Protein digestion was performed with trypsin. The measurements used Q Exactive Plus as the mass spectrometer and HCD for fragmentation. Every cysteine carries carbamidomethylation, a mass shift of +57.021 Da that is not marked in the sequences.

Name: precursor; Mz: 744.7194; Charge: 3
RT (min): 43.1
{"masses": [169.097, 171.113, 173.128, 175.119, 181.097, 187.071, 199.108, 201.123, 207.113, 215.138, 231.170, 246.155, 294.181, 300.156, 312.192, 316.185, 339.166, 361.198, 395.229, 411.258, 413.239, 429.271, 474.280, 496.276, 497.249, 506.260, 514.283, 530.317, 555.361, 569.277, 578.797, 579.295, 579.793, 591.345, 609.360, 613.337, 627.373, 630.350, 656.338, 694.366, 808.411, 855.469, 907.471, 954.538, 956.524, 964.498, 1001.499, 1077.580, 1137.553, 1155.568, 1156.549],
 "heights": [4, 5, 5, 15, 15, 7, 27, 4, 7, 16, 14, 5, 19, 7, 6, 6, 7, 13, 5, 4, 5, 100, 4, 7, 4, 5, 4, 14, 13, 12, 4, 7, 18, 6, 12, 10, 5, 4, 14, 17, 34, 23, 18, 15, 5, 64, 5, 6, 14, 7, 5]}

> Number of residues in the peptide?
22 residues long.

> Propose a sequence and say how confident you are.
1) LGGGEKAPATEGSIGVNGYLWR (very high)

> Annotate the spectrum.
171.113 b(2)
175.119 y(1)
361.198 y(2)
474.280 y(3)
497.249 b(11)-H2O²⁺
506.260 b(11)²⁺
569.277 b(13)-H2O²⁺
613.337 b(7)
694.366 y(5)
808.411 y(6)
907.471 y(7)
964.498 y(8)
1077.580 y(9)
1137.553 b(13)-H2O
1155.568 b(13)

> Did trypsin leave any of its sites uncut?
Missed sites: 1, after K6.

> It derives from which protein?
DUF3576 domain-containing protein (CCNA_03864, A0A0H3CEJ8), residues 56 to 77.

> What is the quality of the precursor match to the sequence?
Calculated m/z 744.7184 implies an error of +1.3 ppm.

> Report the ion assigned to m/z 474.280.
You are looking at y(3) at m/z 474.280, which corresponds to the last 3 residues (LWR), charge 1+.